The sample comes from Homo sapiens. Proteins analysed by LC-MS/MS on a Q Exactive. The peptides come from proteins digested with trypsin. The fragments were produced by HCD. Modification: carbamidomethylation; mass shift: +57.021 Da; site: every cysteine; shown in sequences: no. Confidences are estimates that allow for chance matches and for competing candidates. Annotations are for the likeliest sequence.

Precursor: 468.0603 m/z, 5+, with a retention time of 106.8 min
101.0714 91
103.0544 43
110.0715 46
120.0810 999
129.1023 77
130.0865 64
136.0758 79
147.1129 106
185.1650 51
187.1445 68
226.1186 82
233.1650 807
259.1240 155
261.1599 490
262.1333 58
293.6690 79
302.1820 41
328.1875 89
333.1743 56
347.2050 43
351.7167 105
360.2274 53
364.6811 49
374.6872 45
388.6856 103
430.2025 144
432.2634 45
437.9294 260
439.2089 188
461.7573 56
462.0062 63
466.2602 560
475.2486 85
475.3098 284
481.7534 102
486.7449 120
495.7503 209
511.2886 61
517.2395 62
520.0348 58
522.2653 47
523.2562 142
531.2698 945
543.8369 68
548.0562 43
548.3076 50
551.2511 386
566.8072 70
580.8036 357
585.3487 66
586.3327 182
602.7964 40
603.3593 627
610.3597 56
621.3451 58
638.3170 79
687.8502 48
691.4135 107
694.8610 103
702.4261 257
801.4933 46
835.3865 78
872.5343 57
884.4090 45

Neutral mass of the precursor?
Subtract 1.00728 from the m/z and multiply the result by 5: 2335.265 Da.

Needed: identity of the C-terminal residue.
The residue is lysine (K).

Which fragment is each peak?
- y1 +K, 147.1129
- y5, 603.3593
- y5²⁺, 302.1820
- y6 +V, 702.4261
- y6²⁺, 351.7167
- y7 +V, 801.4933
- y8 +A, 872.5343
- y10²⁺ +TI, 543.8369
- y12³⁺ +PQ, 437.9294
- y16³⁺, 621.3451
- b2 +FL, 261.1599
- b3 +V, 360.2274
- y1-H2O, 129.1023
- y1-NH3, 130.0865
- y5-H2O, 585.3487
- y5-NH3, 586.3327
- y5-NH3²⁺, 293.6690
- a2, 233.1650
- internal PQ, 226.1186
- internal LVD, 328.1875
- internal PQTIA, 511.2886
- internal PRCH, 551.2511
- internal PQTIAV, 610.3597
- imm(Q), 101.0714
- imm(H), 110.0715
- imm(F), 120.0810

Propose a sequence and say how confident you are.
FLVDPRCHPQTIAVVQTRAK
Posterior probability: 99%
Could also be: nothing close

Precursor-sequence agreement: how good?
Calculated m/z: 468.0589; error: +2.9 ppm.

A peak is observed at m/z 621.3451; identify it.
Peak at m/z 621.3451, assigned y16³⁺: the last 16 residues (PRCHPQTIAVVQTRAK), charge 3+.

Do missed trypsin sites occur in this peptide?
Missed sites: 2, after R6 and R18.

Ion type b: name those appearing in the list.
b2 and b3.